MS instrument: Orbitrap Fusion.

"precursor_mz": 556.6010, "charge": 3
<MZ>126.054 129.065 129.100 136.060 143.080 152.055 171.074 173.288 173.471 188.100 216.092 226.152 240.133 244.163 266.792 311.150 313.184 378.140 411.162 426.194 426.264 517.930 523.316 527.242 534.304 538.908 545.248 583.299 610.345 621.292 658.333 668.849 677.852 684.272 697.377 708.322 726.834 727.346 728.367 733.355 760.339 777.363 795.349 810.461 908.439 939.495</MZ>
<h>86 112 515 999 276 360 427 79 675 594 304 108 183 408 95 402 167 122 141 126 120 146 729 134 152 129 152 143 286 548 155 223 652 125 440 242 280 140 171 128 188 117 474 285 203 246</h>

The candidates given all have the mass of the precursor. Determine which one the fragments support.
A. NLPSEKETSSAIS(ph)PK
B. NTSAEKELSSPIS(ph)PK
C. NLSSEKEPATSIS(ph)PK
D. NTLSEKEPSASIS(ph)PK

Result: B, NTSAEKELSSPIS(ph)PK.

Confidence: 99%
What each peak is:
523.316  y5-H3PO4
677.852  y13-H3PO4(2+)
188.100  a2
621.292  y5
129.100  y1-H2O
795.349  y7
697.377  y7-H3PO4
244.163  y2
311.150  y5(2+)
216.092  b2
610.345  y6-H3PO4
810.461  y8-H3PO4
726.834  y13(2+)
939.495  y9-H3PO4
708.322  y6
908.439  y8
760.339  b7
728.367  y14-H3PO4(2+)
313.184  y3-H3PO4
534.304  y10-H3PO4(2+)
583.299  y10(2+)
411.162  y3
727.346  y13(2+) iso1
378.140  int PIS(ph)
426.264  y4-H3PO4
777.363  y14(2+)
226.152  y2-H2O